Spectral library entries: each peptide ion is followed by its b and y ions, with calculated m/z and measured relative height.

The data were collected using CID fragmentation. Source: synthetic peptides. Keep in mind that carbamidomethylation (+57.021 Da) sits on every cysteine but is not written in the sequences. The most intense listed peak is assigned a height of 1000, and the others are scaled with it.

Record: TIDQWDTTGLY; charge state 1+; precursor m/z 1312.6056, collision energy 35
1. 458.2245[22] = b4
2. 554.2820[22] = y5
3. 644.3038[76] = b5
4. 669.3090[22] = y6
5. 759.3308[130] = b6
6. 855.3883[76] = y7
7. 860.3785[98] = b7
8. 961.4261[163] = b8
9. 983.4469[98] = y8
10. 1018.4476[196] = b9
11. 1098.4739[33] = y9
12. 1131.5317[1000] = b10

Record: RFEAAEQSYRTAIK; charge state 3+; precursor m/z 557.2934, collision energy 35
1. 260.1969[20] = y2
2. 352.6718[10] = b6++
3. 419.7427[10] = y7++
4. 432.2816[10] = y4
5. 433.2194[30] = b3
6. 483.7720[100] = y8++
7. 504.2565[40] = b4
8. 548.2933[10] = y9++
9. 575.2936[80] = b5
10. 588.3828[10] = y5
11. 619.7993[50] = b10++
12. 670.3231[30] = b11++
13. 683.8517[40] = y12++
14. 704.3362[130] = b6
15. 705.8417[310] = b12++
16. 751.4461[30] = y6
17. 757.3859[30] = y13++
18. 762.3837[1000] = b13++
19. 832.3948[10] = b7
20. 838.4781[60] = y7
21. 966.5367[10] = y8

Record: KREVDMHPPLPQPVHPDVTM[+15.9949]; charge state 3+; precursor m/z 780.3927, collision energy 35
1. 267.1009[30] = y2
2. 366.1693[10] = y3
3. 448.7240[90] = b7++
4. 497.2504[80] = b8++
5. 513.3143[10] = b4
6. 545.7767[40] = b9++
7. 568.7739[20] = y10++
8. 578.2490[290] = y5
9. 602.3188[260] = b10++
10. 628.3413[460] = b5
11. 650.8452[30] = b11++
12. 673.8423[30] = y12++
13. 714.8745[130] = b12++
14. 715.3079[160] = y6
15. 722.3687[1000] = y13++
16. 759.3818[540] = b6
17. 763.4008[70] = b13++
18. 812.9351[180] = b14++
19. 814.3763[40] = y7
20. 856.4184[420] = y15++
21. 881.4645[860] = b15++
22. 896.4407[710] = b7
23. 911.4291[100] = y8
24. 929.9909[10] = b16++
25. 987.5043[120] = b17++
26. 1027.9873[30] = y18++
27. 1037.0386[120] = b18++
28. 1087.5624[40] = b19++
29. 1136.5405[160] = y10
30. 1203.6302[30] = b10
31. 1249.6245[10] = y11
32. 1346.6772[40] = y12
33. 1443.7301[30] = y13

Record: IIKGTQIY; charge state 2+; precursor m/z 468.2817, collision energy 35
1. 182.0812[550] = y1
2. 227.1754[260] = b2
3. 295.1652[190] = y2
4. 321.2027[40] = b6++
5. 355.2704[100] = b3
6. 377.7447[220] = b7++
7. 411.7396[30] = y7++
8. 412.2918[10] = b4
9. 423.2238[50] = y3
10. 513.3395[50] = b5
11. 581.2930[60] = y5
12. 641.3981[420] = b6
13. 709.3879[860] = y6
14. 754.4822[1000] = b7
15. 822.4720[60] = y7

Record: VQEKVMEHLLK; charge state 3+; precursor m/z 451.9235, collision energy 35
1. 147.1128[30] = y1
2. 228.1343[130] = b2
3. 255.6736[30] = y4++
4. 260.1969[30] = y2
5. 320.1949[50] = y5++
6. 357.1768[50] = b3
7. 358.1940[60] = b6++
8. 373.2809[50] = y3
9. 385.7151[70] = y6++
10. 422.7153[10] = b7++
11. 435.2493[50] = y7++
12. 485.2718[20] = b4
13. 491.2448[100] = b8++
14. 499.2968[120] = y8++
15. 510.3398[70] = y4
16. 547.7868[170] = b9++
17. 563.8181[1000] = y9++
18. 584.3402[30] = b5
19. 604.3288[190] = b10++
20. 627.8474[440] = y10++
21. 639.3824[140] = y5
22. 770.4229[80] = y6
23. 844.4233[20] = b7
24. 869.4913[50] = y7
25. 981.4822[20] = b8